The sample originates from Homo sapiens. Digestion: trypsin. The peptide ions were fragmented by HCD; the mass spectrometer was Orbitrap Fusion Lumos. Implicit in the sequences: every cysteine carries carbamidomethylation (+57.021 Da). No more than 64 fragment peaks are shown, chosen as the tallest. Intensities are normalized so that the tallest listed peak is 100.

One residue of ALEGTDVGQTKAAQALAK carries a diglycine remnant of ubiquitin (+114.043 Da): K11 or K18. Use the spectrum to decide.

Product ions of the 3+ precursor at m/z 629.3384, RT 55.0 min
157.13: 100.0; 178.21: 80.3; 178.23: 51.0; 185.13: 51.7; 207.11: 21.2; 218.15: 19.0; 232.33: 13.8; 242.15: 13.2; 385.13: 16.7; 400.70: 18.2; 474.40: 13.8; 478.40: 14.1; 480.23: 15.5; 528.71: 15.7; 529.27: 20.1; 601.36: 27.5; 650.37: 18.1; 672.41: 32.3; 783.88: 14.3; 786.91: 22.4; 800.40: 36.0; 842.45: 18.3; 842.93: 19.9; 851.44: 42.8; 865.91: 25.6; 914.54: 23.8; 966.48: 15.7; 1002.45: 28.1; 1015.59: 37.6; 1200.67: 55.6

The assignment to K11 agrees with y(2) at 218.15, y(6) at 601.36 and y(7) at 672.41, while the assignment to K18 does not. It sits on K11: ALEGTDVGQTK[+114.0429]AAQALAK.

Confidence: near certain, 99%
Identified fragments:
ion	m/z
a(2)	157.13
b(2)	185.13
y(2)	218.15
internal GQTK[+114.0429]	529.27
y(6)	601.36
y(12)^2+	650.37
y(7)	672.41
y(15)^2+	786.91
y(16)-H2O^2+	842.45
y(16)-NH3^2+	842.93
y(16)^2+	851.44
y(8)	914.54
y(9)	1015.59
y(11)	1200.67